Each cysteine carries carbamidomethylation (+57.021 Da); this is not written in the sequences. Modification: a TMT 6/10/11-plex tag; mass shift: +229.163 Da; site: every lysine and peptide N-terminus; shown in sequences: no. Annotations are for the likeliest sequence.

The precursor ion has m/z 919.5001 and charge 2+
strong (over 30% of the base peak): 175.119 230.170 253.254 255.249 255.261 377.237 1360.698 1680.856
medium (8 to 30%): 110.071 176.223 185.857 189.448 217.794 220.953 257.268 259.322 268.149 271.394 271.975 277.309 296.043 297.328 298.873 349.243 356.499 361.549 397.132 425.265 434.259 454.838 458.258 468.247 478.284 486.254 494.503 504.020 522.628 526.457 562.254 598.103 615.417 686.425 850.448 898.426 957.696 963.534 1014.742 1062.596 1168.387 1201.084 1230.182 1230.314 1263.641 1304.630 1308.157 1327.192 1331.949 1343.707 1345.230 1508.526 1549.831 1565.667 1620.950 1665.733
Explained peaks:
175.119: y1 +R
562.254: y5
1263.641: y12
1360.698: y13 +P
377.237: b1 +F
478.284: b2 +T
850.448: b6
963.534: b7 +L
1062.596: b8 +V
486.254: y9-17^2+
349.243: a1
230.170: whole tag
Suggested sequence: FTPSSTLVITGNTDR, very strong, 99%
Formula: C77[13C]4H133N20[15N]O27 | Monoisotopic mass: 1836.9784 Da | Error: +3.9 ppm | Intensity explained: 31% | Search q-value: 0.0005 | Species: Mytilus galloprovincialis | Order taken from the database: S4-T6, I9-T10, G11-D14

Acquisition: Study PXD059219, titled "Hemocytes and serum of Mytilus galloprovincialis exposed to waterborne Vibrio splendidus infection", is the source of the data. Organism of origin: Mytilus galloprovincialis. Conditions of this sample: run type: fraction series; material: hemocytes; tmt mix: 5 control and 5 Vibrio splendidus infected pools; fraction: high pH fraction 6. The protease used was trypsin. What were the spectra measured on? LTQ Orbitrap Elite.